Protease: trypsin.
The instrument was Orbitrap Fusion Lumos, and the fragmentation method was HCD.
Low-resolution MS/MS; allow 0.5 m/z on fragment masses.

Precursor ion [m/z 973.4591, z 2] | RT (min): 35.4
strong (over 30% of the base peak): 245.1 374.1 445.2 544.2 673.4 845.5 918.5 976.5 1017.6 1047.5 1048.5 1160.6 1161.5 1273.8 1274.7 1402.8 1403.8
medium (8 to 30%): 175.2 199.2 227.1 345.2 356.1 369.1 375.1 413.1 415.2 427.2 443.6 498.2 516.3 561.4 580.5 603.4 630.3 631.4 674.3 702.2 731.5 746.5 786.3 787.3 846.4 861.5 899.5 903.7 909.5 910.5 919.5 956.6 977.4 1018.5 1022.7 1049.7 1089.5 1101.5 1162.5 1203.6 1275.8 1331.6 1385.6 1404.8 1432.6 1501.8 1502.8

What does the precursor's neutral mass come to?
Neutral mass: 1944.904 Da; formula: (m/z − 1.00728) × 2.

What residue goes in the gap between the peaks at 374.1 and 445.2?
The observed gap, 71.1, agrees with the residue mass of alanine (A), 71.0.

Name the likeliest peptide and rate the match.
- DEEAVEIIAMNQSFHGR [99%]

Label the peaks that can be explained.
1047.5 [y9]; 1402.8 [y12]; 445.2 [b4]; 1160.6 [y10]; 1161.5 [y10 isotope]; 1403.8 [y12 isotope]; 1273.8 [y11]; 976.5 [y8]; 1048.5 [y9 isotope]; 374.1 [b3]; 845.5 [y7]; 673.4 [b6]; 1274.7 [y11 isotope]; 245.1 [b2]; 544.2 [b5]; 1501.8 [y13]; 786.3 [b7]; 899.5 [b8]; 427.2 [b4-18]; 175.2 [y1]; 603.4 [y5]; 977.4 [y8 isotope]; 227.1 [b2-18]; 846.4 [y7 isotope]; 369.1 [y3]; 731.5 [y6]; 1502.8 [y13 isotope]; 498.2 [y4-18]; 516.3 [y4]; 1101.5 [b10]; 787.3 [b7 isotope]; 375.1 [b3 isotope]; 356.1 [b3-18]

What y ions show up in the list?
y1, y3, y4, y5, y6, y7, y8, y9, y10, y11, y12 and y13.

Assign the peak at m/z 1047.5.
m/z 1047.5 = y9; the last 9 residues (AMNQSFHGR), charge 1+.